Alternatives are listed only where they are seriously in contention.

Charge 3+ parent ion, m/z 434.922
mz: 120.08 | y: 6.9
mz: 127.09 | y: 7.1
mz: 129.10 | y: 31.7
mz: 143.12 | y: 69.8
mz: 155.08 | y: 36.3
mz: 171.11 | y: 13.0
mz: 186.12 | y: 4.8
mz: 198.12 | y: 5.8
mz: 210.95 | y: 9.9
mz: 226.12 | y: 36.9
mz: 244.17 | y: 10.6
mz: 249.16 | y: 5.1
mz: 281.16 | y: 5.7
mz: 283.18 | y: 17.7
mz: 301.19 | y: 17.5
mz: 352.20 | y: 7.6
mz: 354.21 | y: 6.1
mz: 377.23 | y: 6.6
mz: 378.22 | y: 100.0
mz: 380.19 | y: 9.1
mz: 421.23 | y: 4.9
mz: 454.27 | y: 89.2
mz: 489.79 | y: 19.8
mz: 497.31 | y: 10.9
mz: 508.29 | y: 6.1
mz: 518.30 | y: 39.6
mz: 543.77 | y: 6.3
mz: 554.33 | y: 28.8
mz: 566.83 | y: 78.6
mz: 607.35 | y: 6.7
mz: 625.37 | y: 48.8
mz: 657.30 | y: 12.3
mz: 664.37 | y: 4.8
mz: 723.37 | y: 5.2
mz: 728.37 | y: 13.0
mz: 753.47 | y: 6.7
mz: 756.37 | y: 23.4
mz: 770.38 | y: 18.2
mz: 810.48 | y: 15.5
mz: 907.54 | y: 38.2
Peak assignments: 127.09 int PG-CO | 129.10 y1-H2O | 143.12 a2 | 155.08 int PG | 171.11 b2 | 186.12 int GK | 226.12 int PGA | 244.17 y2 | 249.16 y5++ | 283.18 y3-H2O | 301.19 y3 | 354.21 int APGK | 377.23 y8++ | 378.22 y13+++ | 380.19 int PGAPG | 454.27 y10++ | 489.79 y11++ | 497.31 y5 | 508.29 int PGAPGK | 518.30 y12++ | 554.33 y6 | 566.83 y13++ | 625.37 y7 | 753.47 y8 | 810.48 y9 | 907.54 y10
Best candidate: GLPGAPGKAGPVGPK, 99%
Modified residues: none
Calculated monoisotopic mass: 1301.7456 Da
Intensity explained: 85%
Protein: Ficolin-1 (FCN1, O00602)
Location: 76-90
Species: Homo sapiens
Measured neutral mass: 1301.744 Da

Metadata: Sampled organism(s): Homo sapiens. Proteins were cut into peptides with trypsin. The fragmentation method was HCD.